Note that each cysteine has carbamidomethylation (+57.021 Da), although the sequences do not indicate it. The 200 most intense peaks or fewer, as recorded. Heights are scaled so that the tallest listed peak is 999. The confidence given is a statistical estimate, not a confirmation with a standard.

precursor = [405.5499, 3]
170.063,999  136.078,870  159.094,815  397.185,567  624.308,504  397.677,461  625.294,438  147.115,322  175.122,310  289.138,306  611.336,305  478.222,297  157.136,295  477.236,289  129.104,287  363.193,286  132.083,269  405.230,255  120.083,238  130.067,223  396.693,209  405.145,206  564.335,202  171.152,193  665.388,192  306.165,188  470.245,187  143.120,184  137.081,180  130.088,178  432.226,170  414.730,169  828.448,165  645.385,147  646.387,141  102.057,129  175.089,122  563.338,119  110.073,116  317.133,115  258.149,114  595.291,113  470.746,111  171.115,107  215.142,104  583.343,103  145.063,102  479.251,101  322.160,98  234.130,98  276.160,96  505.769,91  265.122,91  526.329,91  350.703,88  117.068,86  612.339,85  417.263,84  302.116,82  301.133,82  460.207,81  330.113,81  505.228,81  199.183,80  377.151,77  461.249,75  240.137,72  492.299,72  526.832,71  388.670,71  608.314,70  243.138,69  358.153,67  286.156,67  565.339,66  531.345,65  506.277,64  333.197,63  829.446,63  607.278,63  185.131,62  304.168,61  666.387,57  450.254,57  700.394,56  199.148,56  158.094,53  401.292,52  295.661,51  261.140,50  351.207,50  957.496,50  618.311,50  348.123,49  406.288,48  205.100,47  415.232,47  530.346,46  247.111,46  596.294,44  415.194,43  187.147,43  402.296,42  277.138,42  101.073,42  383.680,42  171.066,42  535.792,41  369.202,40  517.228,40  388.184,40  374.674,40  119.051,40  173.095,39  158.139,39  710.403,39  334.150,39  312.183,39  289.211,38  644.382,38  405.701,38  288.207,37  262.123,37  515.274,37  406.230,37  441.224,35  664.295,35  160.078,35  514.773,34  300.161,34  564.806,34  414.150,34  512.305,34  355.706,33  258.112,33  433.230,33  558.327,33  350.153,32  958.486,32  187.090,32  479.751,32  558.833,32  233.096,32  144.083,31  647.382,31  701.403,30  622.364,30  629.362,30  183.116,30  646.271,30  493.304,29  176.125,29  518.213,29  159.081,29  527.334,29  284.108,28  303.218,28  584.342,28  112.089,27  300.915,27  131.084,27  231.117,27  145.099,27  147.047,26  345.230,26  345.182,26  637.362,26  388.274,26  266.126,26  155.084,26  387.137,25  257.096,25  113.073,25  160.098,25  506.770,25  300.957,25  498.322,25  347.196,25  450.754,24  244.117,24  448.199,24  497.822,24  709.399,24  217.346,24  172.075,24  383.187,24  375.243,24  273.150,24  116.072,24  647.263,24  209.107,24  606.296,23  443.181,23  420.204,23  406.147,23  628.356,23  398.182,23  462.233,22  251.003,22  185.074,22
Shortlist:
  SGLEYTFNKR (prob. 99%)
PTMs: none
Formula: C54H83N15O17
Theoretical neutral mass: 1213.6091 Da
Cleavages seen: 8 of 9
Taxon: Brochothrix thermosphacta
Measured neutral mass: 1213.628 Da
Stretches of unproven order: S1-G2
Peak labels:
102.057: imm E
112.089: imm R-NH3
117.068: a2
120.083: imm F
136.078: imm Y
137.081: imm Y iso1
145.063: b2
158.094: y1-NH3
175.122: y1
176.125: y1 iso1
240.137: b3-H2O
258.149: b3
303.218: y2
333.197: y5²⁺
414.730: y6²⁺
415.232: y6²⁺ iso1
417.263: y3
470.245: y7-H2O²⁺
470.746: y7-H2O²⁺ iso1
479.251: y7²⁺
479.751: y7²⁺ iso1
535.792: y8²⁺
564.335: y4
565.339: y4 iso1
665.388: y5
666.387: y5 iso1
828.448: y6
829.446: y6 iso1
957.496: y7

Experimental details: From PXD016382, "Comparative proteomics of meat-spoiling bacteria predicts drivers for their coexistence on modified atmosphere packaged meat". Experimental condition: material: bacterial cells; medium: meat simulation medium; time: exponential growth phase. Protease for the digest: trypsin. Fragmentation: HCD; instrument: Q Exactive HF-X.